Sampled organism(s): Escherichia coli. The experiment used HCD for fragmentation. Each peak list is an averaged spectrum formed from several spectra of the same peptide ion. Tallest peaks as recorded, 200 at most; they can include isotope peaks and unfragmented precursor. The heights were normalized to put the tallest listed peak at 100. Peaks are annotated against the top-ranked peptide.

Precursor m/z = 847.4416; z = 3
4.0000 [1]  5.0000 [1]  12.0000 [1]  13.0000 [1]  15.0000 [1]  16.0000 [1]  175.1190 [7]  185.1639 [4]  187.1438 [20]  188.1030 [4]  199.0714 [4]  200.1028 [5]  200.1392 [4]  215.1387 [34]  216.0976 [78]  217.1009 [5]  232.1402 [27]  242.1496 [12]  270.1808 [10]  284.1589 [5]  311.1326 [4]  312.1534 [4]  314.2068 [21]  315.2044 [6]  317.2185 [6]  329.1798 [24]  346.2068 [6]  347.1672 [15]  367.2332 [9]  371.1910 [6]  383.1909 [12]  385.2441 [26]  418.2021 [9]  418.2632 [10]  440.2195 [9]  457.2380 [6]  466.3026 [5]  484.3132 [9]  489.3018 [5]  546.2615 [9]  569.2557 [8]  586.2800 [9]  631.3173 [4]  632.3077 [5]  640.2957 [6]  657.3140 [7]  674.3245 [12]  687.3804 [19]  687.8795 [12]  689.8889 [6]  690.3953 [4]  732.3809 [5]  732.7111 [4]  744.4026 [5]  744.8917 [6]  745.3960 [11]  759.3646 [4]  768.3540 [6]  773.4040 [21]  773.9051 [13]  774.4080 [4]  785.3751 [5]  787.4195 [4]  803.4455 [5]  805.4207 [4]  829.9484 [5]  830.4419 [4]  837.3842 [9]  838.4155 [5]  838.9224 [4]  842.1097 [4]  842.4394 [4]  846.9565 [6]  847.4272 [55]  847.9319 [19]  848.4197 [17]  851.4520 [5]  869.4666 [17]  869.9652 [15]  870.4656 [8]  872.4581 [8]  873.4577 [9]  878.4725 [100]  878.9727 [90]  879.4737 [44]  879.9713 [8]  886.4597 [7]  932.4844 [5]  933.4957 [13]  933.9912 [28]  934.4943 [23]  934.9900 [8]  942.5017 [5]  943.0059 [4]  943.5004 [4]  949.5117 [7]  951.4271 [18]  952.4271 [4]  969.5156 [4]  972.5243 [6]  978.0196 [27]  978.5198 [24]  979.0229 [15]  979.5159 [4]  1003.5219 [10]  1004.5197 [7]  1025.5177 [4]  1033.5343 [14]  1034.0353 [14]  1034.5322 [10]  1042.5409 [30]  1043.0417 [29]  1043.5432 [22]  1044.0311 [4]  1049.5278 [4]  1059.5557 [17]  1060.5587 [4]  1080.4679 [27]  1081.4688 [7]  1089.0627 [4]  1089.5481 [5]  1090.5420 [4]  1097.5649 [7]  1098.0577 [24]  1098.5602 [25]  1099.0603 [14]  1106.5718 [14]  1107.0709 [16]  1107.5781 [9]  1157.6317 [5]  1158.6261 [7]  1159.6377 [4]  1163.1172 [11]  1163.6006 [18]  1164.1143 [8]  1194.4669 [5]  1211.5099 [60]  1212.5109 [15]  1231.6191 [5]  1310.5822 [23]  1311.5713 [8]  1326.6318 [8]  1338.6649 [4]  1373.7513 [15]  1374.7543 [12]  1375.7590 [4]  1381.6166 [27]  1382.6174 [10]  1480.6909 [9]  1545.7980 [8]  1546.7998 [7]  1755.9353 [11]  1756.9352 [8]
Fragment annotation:
317.22: y3 +GLK
418.26: y4 +T
489.30: y5 +A
744.89: y13++
1545.80: y14 +G
773.40: y14++
829.95: y15++ +L
1755.94: y16 +P
878.47: y16++
942.50: y17++ +Q
978.02: y18++ +A
1042.54: y19++ +E
1106.57: y20++ +Q
1163.12: y21++ +L
216.10: b2 +TN
329.18: b3 +L
457.24: b4 +Q
586.28: b5 +E
657.31: b6 +A
785.38: b7 +Q
869.47: y16-H2O++
933.50: y17-H2O++
933.99: y17-NH3++
969.52: y18-NH3++
1033.53: y19-H2O++
1097.56: y20-H2O++
1098.06: y20-NH3++
199.07: b2-NH3
312.15: b3-NH3
569.26: b5-NH3
640.30: b6-NH3
768.35: b7-NH3
188.10: a2
200.10: int(AQ)
200.14: int(KA)
242.15: int(LQ)
371.19: int(LQE)
217.10: b2 M+1
745.40: y13++ M+1
773.91: y14++ M+1
774.41: y14++ M+2
830.44: y15++ M+1
869.97: y16-H2O++ M+1
870.47: y16-H2O++ M+2
878.97: y16++ M+1
879.47: y16++ M+2
879.97: y16++ M+3
934.49: y17-NH3++ M+1
934.99: y17-NH3++ M+2
943.01: y17++ M+1
943.50: y17++ M+2
978.52: y18++ M+1
979.02: y18++ M+2
979.52: y18++ M+3
1034.04: y19-H2O++ M+1
1034.53: y19-H2O++ M+2
1043.04: y19++ M+1
1043.54: y19++ M+2
1044.03: y19++ M+3
1098.56: y20-NH3++ M+1
1099.06: y20-NH3++ M+2
1107.07: y20++ M+1
1107.58: y20++ M+2
1163.60: y21++ M+1
1164.11: y21++ M+2
1546.80: y14 M+1
1756.94: y16 M+1
Best hit: TNLQEAQPLGNGKKAEQW[Carboxymethyl]ATGLK (0.99)
Modifications: carboxymethylation on W18; Formula: C110H178N32O37; Explained intensity: 55%; Cleavages seen: 12 of 22; Protein: Outer membrane porin F (ompF, P02931); Order taken from the database: T1-N2, N11-W18, G21-K23